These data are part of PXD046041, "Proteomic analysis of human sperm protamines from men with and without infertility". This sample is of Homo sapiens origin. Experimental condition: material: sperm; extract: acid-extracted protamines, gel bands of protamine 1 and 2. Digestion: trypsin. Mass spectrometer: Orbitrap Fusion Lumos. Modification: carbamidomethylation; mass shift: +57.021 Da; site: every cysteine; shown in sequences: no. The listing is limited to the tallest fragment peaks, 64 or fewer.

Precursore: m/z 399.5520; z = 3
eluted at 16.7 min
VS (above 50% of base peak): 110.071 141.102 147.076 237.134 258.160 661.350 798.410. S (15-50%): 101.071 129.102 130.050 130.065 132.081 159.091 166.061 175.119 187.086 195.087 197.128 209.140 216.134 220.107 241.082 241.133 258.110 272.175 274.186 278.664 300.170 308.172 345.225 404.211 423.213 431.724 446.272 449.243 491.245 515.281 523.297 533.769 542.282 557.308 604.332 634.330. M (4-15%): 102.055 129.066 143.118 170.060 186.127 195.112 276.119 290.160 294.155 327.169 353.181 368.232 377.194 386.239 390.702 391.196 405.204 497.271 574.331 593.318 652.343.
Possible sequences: {"LWVHGLSKEQ": "99%"}
Modifications: none | Molecular formula: C55H85N15O15 | Calculated mass: 1195.6350 Da | Error: -0.7 ppm | Matched intensity: 55% | Precursor neutral mass: 1195.634 Da | Stretches of unproven order: none
Matched peaks:
101.071: immonium Q
102.055: immonium E
110.071: immonium H
129.066: y1-H2O
130.050: y1-NH3
147.076: y1
159.091: immonium W
195.087: internal HG
209.140: internal VH-CO
216.134: internal SK
237.134: internal VH
258.110: y2-H2O
272.175: a2
276.119: y2
294.155: y5-NH3²⁺
300.170: b2
308.172: internal HGL
386.239: internal GLSK
390.702: y7-H2O²⁺
391.196: y7-NH3²⁺
404.211: y3
423.213: internal WVH
449.243: y8²⁺
491.245: y4
533.769: y9-NH3²⁺
542.282: y9²⁺
593.318: b5
604.332: y5
661.350: y6
798.410: y7